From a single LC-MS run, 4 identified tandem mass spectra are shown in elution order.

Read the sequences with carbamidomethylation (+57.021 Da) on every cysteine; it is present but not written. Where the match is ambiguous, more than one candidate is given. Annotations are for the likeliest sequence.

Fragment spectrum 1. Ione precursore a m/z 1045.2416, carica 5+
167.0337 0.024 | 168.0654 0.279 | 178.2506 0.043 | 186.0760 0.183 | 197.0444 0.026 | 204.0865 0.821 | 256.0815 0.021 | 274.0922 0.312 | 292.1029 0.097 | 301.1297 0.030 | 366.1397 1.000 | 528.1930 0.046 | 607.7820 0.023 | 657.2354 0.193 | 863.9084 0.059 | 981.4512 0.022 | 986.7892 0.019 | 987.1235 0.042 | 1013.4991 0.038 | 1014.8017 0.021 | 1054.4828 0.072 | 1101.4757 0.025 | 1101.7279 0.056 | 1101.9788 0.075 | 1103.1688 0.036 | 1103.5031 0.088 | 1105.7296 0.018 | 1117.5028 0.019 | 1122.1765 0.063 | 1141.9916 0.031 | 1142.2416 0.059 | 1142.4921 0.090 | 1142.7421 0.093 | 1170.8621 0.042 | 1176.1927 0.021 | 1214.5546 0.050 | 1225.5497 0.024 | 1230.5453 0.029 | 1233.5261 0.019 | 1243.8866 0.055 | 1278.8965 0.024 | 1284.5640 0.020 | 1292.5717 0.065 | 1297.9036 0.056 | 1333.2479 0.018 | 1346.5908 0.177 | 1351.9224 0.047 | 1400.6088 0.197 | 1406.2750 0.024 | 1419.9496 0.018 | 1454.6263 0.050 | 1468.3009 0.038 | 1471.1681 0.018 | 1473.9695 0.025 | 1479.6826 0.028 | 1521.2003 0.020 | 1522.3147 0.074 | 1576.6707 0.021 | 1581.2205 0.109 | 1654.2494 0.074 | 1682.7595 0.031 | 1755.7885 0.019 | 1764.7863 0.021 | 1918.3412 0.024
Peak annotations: 1117.5028 y9; 1214.5546 y10 +P; 607.7820 y10++; 863.9084 y14++; 1013.4991 y17++ +VTV; 301.1297 b2 +HY; 168.0654 oxonium HexNAc-2H2O; 186.0760 oxonium HexNAc-H2O; 204.0865 oxonium HexNAc; 274.0922 oxonium NeuAc-H2O; 292.1029 oxonium NeuAc; 366.1397 oxonium HexHexNAc; 528.1930 oxonium Hex2HexNAc; 657.2354 oxonium HexHexNAcNeuAc; 986.7892 Y0+++; 1054.4828 Y1+++; 1103.1688 Y1+Fuc+++; 1122.1765 Y2+++; 1170.8621 Y2+Fuc+++; 1176.1927 Y3+++; 1479.6826 Y0++; 1581.2205 Y1++; 1654.2494 Y1+Fuc++; 1682.7595 Y2++; 1755.7885 Y2+Fuc++; 987.1235 Y0+++ isotope; 1103.5031 Y1+Fuc+++ isotope
Candidate peptides: {"HYTN[+2262.8143]SSQDVTVPCRVPPPPPCCHPR via the M+1 peak": "90%"}

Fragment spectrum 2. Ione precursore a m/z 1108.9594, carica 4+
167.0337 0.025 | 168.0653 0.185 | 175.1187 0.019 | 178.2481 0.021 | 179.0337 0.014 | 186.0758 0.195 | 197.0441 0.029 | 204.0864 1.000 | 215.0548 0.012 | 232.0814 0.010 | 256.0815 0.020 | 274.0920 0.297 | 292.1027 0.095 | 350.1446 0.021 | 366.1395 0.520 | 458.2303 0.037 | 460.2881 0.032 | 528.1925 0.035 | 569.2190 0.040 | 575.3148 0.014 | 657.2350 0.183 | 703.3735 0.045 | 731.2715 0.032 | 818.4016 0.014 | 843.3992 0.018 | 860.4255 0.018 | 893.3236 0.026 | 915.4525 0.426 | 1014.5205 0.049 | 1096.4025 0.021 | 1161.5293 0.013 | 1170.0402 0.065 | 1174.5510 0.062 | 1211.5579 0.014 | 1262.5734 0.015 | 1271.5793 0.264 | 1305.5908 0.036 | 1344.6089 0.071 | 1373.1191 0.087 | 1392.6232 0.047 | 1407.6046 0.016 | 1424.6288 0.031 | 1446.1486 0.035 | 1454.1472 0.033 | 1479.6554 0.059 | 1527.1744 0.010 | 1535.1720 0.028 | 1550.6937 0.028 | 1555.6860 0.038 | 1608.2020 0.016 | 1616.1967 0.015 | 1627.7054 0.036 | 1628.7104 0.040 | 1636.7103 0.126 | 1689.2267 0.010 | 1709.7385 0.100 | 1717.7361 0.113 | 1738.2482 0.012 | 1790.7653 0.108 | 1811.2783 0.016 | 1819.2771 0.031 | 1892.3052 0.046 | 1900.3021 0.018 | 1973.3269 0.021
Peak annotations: 175.1187 y1 +R; 460.2881 y4 +TAI; 575.3148 y5 +D; 703.3735 y6 +Q; 818.4016 y7 +D; 915.4525 y8 +P; 458.2303 y8++; 1014.5205 y9 +V; 1174.5510 y10 +C; 1305.5908 y11 +M; 1392.6232 y12 +S; 1479.6554 y13 +S; 1550.6937 y14 +A; 860.4255 b8; 1424.6288 b13; 1636.7103 b15 +PD; 843.3992 b8-NH3; 1407.6046 b13-NH3; 168.0653 oxonium HexNAc-2H2O; 186.0758 oxonium HexNAc-H2O; 204.0864 oxonium HexNAc; 366.1395 oxonium HexHexNAc; 528.1925 oxonium Hex2HexNAc; 1170.0402 Y0++; 1271.5793 Y1++; 1344.6089 Y1+Fuc++; 1373.1191 Y2++; 1446.1486 Y2+Fuc++; 1454.1472 Y3++; 1535.1720 Y4++; 1616.1967 Y5++
Candidate peptides: {"GLTFQQNASSMCVPDQDTAIR with an N-glycan of about 2093 Da, composition not settled, taking the precursor as the M+1 isotope peak": "90%"}

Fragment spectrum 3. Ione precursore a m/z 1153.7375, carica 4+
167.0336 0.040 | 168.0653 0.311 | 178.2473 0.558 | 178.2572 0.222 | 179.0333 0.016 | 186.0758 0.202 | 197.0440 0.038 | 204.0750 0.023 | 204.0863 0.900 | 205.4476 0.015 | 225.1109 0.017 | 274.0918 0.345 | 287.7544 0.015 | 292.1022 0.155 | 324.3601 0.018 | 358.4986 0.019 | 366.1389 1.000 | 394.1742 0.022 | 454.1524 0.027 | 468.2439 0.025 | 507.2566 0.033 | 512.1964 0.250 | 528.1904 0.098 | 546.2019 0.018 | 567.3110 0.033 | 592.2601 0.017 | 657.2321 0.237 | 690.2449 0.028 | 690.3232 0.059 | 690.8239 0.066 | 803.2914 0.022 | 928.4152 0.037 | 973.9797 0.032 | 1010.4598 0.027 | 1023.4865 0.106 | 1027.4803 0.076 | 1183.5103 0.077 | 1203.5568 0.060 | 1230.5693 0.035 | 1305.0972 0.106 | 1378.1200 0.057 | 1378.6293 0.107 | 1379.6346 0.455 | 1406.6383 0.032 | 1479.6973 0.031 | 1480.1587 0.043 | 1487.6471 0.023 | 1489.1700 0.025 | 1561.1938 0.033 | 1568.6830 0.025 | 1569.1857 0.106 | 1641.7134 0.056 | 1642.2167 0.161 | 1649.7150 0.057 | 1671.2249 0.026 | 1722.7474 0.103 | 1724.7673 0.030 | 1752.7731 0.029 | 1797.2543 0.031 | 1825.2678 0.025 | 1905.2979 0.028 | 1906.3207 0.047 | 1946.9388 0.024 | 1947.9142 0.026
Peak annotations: 394.1742 y3 +SCK; 507.2566 y4 +L; 1023.4865 y9; 1183.5103 y10 +C; 592.2601 y10++; 1379.6346 y12 +PV; 690.3232 y12++; 928.4152 b8; 1027.4803 b9 +V; 1010.4598 b9-NH3; 168.0653 oxonium HexNAc-2H2O; 186.0758 oxonium HexNAc-H2O; 204.0863 oxonium HexNAc; 274.0918 oxonium NeuAc-H2O; 292.1022 oxonium NeuAc; 366.1389 oxonium HexHexNAc; 512.1964 oxonium HexHexNAcFuc; 528.1904 oxonium Hex2HexNAc; 657.2321 oxonium HexHexNAcNeuAc; 1203.5568 Y0++; 1305.0972 Y1++; 1378.1200 Y1+Fuc++; 1406.6383 Y2++; 1487.6471 Y3++; 1568.6830 Y4++; 1649.7150 Y5++; 468.2439 int(PQLE); 567.3110 int(PQLEV); 690.8239 y12++ isotope; 1378.6293 Y1+Fuc++ isotope
Candidate peptides: {"NVSCPQLEVPVCPSGFQLSCK plus an N-glycan near 2206 Da; its composition is open": "90%"}

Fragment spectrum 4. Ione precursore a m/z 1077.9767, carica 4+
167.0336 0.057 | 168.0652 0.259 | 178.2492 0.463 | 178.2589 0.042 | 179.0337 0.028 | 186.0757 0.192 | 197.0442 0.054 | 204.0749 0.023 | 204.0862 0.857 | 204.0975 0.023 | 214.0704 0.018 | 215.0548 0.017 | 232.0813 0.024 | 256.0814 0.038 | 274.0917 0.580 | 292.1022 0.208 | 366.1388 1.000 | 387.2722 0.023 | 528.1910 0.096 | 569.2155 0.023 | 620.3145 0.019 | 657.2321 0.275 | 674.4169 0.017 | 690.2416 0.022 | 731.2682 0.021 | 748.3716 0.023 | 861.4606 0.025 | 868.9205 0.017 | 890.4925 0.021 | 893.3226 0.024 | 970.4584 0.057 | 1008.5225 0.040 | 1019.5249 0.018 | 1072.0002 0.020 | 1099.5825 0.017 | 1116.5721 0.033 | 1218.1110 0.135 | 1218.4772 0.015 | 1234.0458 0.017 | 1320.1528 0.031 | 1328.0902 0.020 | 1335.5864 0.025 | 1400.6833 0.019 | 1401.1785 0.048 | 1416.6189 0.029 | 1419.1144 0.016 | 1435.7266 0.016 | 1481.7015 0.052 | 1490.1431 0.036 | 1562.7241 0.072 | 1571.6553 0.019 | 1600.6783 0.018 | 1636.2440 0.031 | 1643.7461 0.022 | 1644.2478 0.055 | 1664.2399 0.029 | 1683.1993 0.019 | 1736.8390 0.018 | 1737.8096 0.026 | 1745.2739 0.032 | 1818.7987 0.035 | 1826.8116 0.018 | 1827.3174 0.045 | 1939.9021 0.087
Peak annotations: 387.2722 y3 +LVR; 674.4169 y6 +STV; 890.4925 y8 +TD; 1019.5249 y9 +E; 1099.5825 b10; 1116.5721 y10-NH3; 168.0652 oxonium HexNAc-2H2O; 186.0757 oxonium HexNAc-H2O; 204.0862 oxonium HexNAc; 274.0917 oxonium NeuAc-H2O; 292.1022 oxonium NeuAc; 366.1388 oxonium HexHexNAc; 528.1910 oxonium Hex2HexNAc; 657.2321 oxonium HexHexNAcNeuAc; 1218.1110 Y1++; 1400.6833 Y3++; 1481.7015 Y4++; 1562.7241 Y5++; 1401.1785 Y3++ isotope
Candidate peptides: {"LDAPTNLQFVN[+2075.7299]ETDSTVLVR via the M+1 peak": "90%"}

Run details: Taxon: Homo sapiens. Recorded for this sample: material: blood plasma IgG; clinical group: healthy control. The proteins were cleaved with trypsin. Fragmentation: HCD; instrument: Orbitrap Fusion Lumos.